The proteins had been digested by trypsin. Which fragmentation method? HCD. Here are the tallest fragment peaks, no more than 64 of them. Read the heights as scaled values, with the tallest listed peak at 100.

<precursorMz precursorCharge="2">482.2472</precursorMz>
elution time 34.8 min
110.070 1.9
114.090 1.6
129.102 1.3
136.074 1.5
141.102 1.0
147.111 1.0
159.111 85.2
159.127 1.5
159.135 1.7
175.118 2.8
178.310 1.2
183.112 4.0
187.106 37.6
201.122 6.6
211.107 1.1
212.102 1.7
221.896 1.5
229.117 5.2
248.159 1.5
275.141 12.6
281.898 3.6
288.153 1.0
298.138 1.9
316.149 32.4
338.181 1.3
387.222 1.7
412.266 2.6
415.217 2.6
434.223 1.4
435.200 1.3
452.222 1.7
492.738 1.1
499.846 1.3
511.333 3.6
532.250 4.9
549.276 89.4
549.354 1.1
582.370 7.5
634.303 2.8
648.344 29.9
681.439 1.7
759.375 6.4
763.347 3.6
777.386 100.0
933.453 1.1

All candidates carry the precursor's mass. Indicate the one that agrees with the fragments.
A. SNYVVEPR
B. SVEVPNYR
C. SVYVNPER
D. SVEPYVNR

B: SVEVPNYR. The number of matched b and y ions is 1 for A, 10 for B, 3 for C and 5 for D.

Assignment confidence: near certain
Peak annotations:
imm Y 136.074
a(2)+ 159.111
y(1)+ 175.118
b(2)+ 187.106
VE-CO internal 201.122
VE-H2O internal 211.107
PN internal 212.102
VE internal 229.117
y(4)++ 275.141
a(3)+ 288.153
b(3)-H2O+ 298.138
b(3)+ 316.149
y(2)+ 338.181
a(4)+ 387.222
b(4)+ 415.217
y(3)-NH3+ 435.200
y(3)+ 452.222
y(4)-NH3+ 532.250
y(4)+ 549.276
y(5)+ 648.344
y(6)-H2O+ 759.375
y(6)+ 777.386